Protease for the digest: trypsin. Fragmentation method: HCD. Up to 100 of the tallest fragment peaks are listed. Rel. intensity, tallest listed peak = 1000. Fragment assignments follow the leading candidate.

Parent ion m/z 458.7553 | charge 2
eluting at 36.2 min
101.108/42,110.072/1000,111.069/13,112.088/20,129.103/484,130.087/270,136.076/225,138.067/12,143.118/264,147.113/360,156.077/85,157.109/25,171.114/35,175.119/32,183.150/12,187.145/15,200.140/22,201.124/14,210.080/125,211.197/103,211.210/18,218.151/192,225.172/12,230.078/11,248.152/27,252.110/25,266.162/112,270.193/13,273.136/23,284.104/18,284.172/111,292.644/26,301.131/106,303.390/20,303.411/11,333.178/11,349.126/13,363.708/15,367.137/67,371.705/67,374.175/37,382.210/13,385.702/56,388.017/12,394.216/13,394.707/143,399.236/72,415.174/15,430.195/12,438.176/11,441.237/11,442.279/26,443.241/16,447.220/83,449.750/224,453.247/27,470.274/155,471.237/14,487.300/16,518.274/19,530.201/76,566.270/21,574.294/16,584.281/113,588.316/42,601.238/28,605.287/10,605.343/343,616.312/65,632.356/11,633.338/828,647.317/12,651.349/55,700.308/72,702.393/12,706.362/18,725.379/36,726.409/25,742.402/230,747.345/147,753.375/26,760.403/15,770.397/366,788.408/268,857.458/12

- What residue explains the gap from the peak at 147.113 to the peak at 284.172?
  The interval measures 137.059 and matches histidine (H), residue mass 137.059.

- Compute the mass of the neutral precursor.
  The calculation (m/z − 1.00728) × 2 returns 915.496 Da.

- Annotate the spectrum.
  147.113 y1 +K
284.172 y2 +H
518.274 y4 +AY
647.317 y5 +E
760.403 y6 +L
270.193 b2 +RL
399.236 b3 +E
470.274 b4 +A
633.338 b5 +Y
770.397 b6 +H
385.702 b6²⁺
129.103 y1-H2O
130.087 y1-NH3
266.162 y2-H2O
382.210 b3-NH3
453.247 b4-NH3
616.312 b5-NH3
753.375 b6-NH3
442.279 a4
605.343 a5
742.402 a6
449.750 p-H2O²⁺
273.136 internal YH-CO
301.131 internal YH
101.108 K immonium
110.072 H immonium
112.088 R-NH3 immonium
136.076 Y immonium

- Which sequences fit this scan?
  * RLEAYHK (secure, 99%)
Probable second peptide in the scan: GIYHNDAK/2 at m/z 459.23, with b2 171.114, y2 218.151, y3 333.178, y4 447.220, b4 471.237, y5 584.281, b6 700.308, y6 747.345